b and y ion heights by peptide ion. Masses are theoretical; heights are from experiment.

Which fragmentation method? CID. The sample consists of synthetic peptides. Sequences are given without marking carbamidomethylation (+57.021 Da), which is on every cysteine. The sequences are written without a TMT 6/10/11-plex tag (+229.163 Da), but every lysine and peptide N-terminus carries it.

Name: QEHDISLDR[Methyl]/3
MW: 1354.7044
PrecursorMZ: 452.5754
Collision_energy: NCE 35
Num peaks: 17
189.135 160 y1
304.162 30 y2
312.669 310 b3++
358.229 30 b1
366.698 10 y6++
370.182 999 b4++
417.246 90 y3
426.724 260 b5++
435.227 70 y7++
470.240 90 b6++
487.271 180 b2
504.278 509 y4
584.296 260 b8++
617.362 280 y5
624.330 50 b3
732.389 210 y6
739.357 50 b4

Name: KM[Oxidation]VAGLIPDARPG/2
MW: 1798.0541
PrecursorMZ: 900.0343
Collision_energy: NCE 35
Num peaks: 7
400.230 999 y4
587.428 83 b1
612.310 166 y6
725.394 166 y7
813.992 333 b11++
1187.759 250 b7
1399.838 666 b9

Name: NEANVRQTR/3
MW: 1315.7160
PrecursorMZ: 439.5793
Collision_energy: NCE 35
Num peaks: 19
175.119 150 y1
202.616 20 y3++
276.167 70 y2
280.667 40 y4++
330.201 60 y5++
344.213 120 b1
387.222 130 y6++
404.225 420 y3
422.741 999 y7++
457.256 160 b6++
473.256 539 b2
487.262 60 y8++
521.286 160 b7++
544.293 280 b3
560.326 50 y4
571.809 500 b8++
658.336 180 b4
659.395 70 y5
757.404 60 b5